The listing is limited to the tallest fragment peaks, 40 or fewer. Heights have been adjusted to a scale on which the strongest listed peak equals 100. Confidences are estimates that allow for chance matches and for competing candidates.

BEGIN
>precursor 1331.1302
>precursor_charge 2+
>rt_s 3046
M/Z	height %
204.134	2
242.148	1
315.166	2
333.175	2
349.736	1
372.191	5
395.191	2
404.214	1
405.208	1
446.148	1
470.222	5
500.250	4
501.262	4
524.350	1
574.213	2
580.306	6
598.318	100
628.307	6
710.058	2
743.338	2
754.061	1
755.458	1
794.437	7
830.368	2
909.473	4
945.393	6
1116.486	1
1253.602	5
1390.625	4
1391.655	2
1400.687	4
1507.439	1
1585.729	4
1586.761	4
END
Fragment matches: y2 +GK at 204.13; y3 +E at 333.18; y4 +A at 404.21; y5 +P at 501.26; y6 +P at 598.32; y8 +PV at 794.44; y9 +D at 909.47; y12 +SQE at 1253.60; y13 +F at 1400.69; y15 +GQ at 1585.73; y3-H2O at 315.17; y6-H2O at 580.31; b3-NH3 at 372.19; b4-NH3 at 500.25; b5-NH3 at 628.31; b6-NH3 at 743.34; b7-NH3 at 830.37; b8-NH3 at 945.39; b12-NH3 at 1390.63; int. LQ at 242.15; int. PPAE at 395.19; int. QDSD at 446.15
Top candidate: QFLQQDSDLGQFSQEDPVPPAEGK as its M+1 isotope
Estimated probability: 90%
Runners-up: nothing close
PTMs: none
Elemental formula: C116H174N30O42
Explained intensity: 88%
Protein: Protein TESPA1 (TESPA1, A2RU30)
Residues: 328-351
Species: Homo sapiens
Neutral mass: 2660.246 Da (M+1 peak)

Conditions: The sample originates from Homo sapiens. Proteolysis was carried out with trypsin. The fragmentation method was HCD.